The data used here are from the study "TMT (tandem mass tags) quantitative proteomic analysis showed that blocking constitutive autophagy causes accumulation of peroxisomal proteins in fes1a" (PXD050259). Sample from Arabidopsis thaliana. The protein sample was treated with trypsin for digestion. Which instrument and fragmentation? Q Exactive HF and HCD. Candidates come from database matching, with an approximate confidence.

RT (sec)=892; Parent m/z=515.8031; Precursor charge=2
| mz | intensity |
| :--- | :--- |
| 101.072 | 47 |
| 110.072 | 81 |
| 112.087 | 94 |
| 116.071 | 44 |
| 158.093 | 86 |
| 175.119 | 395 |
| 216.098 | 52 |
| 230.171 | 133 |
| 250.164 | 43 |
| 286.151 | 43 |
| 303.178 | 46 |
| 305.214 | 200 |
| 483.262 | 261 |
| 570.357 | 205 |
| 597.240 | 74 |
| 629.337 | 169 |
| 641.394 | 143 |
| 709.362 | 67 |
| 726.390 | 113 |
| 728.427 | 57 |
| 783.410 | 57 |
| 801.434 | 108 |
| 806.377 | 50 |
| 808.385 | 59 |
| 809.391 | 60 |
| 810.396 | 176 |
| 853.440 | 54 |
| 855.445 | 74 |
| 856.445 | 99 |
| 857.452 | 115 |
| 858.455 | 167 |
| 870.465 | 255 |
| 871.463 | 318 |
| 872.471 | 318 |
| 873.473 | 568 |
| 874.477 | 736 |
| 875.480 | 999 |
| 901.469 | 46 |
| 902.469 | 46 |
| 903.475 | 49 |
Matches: {"[TMTpro]-PPAASQR": 0.99}
Elemental formula: C38[13C]7H76N12[15N]2O13 | Precursor mass error: +2.4 ppm | Explained intensity: 22% | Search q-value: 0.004 | Observed mass: 1029.592 Da | Specificity: one end was not made by the enzyme
Annotated peaks: immonium Q = 101.072, immonium R-NH3 = 112.087, y1-NH3 = 158.093, y1 = 175.119, y2-NH3 = 286.151, y2 = 303.178, whole tag = 305.214, b3 = 570.357, y6 = 629.337, b4 = 641.394, b5 = 728.427